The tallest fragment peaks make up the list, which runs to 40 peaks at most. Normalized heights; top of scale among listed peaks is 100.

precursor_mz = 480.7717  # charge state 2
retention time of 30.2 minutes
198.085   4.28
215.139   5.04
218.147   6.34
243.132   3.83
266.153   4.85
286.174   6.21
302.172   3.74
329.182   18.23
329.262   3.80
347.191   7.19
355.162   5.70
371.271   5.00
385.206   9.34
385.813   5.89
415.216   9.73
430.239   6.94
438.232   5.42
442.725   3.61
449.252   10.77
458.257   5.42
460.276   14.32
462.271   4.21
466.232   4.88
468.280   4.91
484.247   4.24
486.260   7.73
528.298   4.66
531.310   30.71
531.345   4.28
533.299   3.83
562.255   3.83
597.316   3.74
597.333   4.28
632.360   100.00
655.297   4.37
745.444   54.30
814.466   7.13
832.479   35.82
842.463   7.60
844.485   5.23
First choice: no peptide assigned
Measured neutral mass: 959.529 Da

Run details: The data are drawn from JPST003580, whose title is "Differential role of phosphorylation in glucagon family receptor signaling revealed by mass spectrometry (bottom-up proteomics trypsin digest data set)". The sample material stems from Homo sapiens. The sample: strain: FreeStyle 293-F; material: cells; treatment: vehicle (DMSO); time: 10 min. Enzyme used for proteolysis: trypsin.